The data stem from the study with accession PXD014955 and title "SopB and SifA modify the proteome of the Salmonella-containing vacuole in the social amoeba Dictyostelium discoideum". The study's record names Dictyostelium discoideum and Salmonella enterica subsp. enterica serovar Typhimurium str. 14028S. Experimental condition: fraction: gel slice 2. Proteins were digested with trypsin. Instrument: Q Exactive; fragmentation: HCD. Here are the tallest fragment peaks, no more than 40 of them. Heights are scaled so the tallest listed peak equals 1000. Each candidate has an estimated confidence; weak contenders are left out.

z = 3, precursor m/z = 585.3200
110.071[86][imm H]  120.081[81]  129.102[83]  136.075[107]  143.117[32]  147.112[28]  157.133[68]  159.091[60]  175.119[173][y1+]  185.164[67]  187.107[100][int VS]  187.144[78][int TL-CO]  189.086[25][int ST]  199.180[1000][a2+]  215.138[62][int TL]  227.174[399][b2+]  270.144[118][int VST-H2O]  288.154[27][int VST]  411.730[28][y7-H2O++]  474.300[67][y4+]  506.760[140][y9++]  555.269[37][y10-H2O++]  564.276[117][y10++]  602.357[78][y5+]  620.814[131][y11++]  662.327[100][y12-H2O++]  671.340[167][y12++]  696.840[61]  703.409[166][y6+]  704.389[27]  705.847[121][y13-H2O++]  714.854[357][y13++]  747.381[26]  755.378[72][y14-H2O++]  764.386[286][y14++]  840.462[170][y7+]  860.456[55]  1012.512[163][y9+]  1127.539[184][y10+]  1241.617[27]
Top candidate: LIVSTLDGDHTQSVLR (very strong)
Formula: C75H128N22O26
Calculated monoisotopic mass: 1752.9370 Da
Explained intensity: 86%
Cleavages seen: 11 of 15
Protein: WD40 repeat-containing protein (DDB_G0293070, Q54CB5)
Species: Dictyostelium discoideum